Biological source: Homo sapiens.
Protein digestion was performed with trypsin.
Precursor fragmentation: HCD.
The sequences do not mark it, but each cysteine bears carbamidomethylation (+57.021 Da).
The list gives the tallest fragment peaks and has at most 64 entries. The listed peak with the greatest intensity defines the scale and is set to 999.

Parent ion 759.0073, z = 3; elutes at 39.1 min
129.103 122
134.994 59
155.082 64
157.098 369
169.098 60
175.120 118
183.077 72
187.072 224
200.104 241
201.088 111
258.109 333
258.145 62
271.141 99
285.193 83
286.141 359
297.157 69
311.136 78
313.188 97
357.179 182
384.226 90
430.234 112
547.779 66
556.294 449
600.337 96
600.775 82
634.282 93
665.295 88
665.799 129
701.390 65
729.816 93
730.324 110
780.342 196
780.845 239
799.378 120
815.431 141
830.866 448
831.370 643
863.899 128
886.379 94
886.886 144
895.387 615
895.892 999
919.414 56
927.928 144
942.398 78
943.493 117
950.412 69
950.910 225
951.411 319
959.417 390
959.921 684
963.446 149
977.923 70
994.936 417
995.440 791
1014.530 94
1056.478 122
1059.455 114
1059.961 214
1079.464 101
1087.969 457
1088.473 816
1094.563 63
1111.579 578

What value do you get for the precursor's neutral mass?
It comes to 2274.000 Da, via (m/z − 1.00728) × 3.

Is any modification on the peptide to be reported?
Yep: oxidation on M15.

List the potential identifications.
- VGEAQETTEEFNREM(+15.99)FWR 99%

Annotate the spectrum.
129.10 (a2); 157.10 (b2); 175.12 (y1); 183.08 (int(EA-18)); 187.07 (int(GE)); 200.10 (int(AQ)); 201.09 (int(EA)); 258.11 (int(QE)); 258.15 (a3); 286.14 (b3); 357.18 (b4); 665.80 (y9(2+)); 730.32 (y10(2+)); 780.85 (y11(2+)); 831.37 (y12(2+)); 863.90 (y13-64(2+)); 886.89 (y13-18(2+)); 895.89 (y13(2+)); 927.93 (y14-64(2+)); 950.91 (y14-18(2+)); 951.41 (y14-17(2+)); 959.92 (y14(2+)); 963.45 (y15-64(2+)); 995.44 (y15(2+)); 1056.48 (y17-64(2+)); 1059.96 (y16(2+)); 1079.46 (y17-18(2+)); 1088.47 (y17(2+))

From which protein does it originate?
Cyclin-D1-binding protein 1 (CCNDBP1, O95273), residues 37 to 54.

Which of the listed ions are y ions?
y1, y9, y10, y11, y12, y13, y14, y15, y16 and y17.

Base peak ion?
What appears at m/z 895.892 is y13(2+), namely the last 13 residues (ETTEEFNREMFWR), charge 2+.

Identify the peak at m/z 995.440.
Assignment for m/z 995.440: y15(2+), i.e. the last 15 residues (AQETTEEFNREMFWR), charge 2+.